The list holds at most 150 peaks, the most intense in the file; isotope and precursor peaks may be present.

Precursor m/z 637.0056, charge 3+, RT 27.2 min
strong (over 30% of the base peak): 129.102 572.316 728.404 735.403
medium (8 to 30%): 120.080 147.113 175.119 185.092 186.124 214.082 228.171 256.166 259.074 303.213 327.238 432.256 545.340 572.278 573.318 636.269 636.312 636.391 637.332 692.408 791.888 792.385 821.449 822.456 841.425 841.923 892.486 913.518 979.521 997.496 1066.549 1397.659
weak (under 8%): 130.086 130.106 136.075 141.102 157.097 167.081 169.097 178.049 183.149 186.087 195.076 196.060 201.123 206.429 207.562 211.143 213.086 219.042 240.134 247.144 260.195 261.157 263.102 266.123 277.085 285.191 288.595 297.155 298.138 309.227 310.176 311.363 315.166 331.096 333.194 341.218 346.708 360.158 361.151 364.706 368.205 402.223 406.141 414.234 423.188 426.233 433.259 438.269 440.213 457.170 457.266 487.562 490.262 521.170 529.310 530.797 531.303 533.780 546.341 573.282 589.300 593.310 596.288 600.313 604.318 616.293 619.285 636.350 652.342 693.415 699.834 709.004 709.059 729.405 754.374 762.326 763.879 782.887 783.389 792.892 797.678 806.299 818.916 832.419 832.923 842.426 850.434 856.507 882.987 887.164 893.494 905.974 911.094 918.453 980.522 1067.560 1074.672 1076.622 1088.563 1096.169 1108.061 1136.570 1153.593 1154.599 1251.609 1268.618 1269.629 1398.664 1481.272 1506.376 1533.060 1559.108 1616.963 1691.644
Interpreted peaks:
175.119 y1 +R
303.213 y2 +K
432.256 y3 +E
545.340 y4 +L
692.408 y5 +F
346.708 y5²⁺
821.449 y6 +E
892.486 y7 +A
979.521 y8 +S
490.262 y8²⁺
1066.549 y9 +S
533.780 y9²⁺
1153.593 y10 +S
1268.618 y11 +D
1397.659 y12 +E
791.888 y14²⁺ +GK
841.425 y15²⁺ +V
228.171 b2 +VK
327.238 b3 +V
1088.563 b11
402.223 y6-H2O²⁺
754.374 y13-H2O²⁺
782.887 y14-H2O²⁺
832.419 y15-H2O²⁺
211.143 b2-NH3
309.227 b3-H2O
285.191 internal-KVG
297.155 internal-GKE-H2O
315.166 internal-GKE
414.234 internal-VGKE
120.080 immonium F
433.259 y3 iso1
546.341 y4 iso1
693.415 y5 iso1
783.389 y14-H2O²⁺ iso1
792.385 y14²⁺ iso1
792.892 y14²⁺ iso2
822.456 y6 iso1
832.923 y15-H2O²⁺ iso1
841.923 y15²⁺ iso1
842.426 y15²⁺ iso2
893.494 y7 iso1
980.522 y8 iso1
1067.560 y9 iso1
1154.599 y10 iso1
1269.629 y11 iso1
1398.664 y12 iso1
ID: VKVGKEDSSSAEFLEKR [99%]
Formula: C82H137N23O29
Explained intensity: 37%
Bonds covered: 14 of 16
Species: Homo sapiens
Neutral mass: 1907.995 Da
Stretches of unproven order: V1-K2, G4-K5

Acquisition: The biological source of the sample is Homo sapiens. Conditions of this sample: clinical group: histologically normal; time: fetal; material: ovary; extract: basic reversed-phase peptide fractionation; method: basic reversed-phase fractionation, LTQ Orbitrap Elite; fraction: 17. Enzyme used for proteolysis: trypsin. The method of fragmentation was HCD.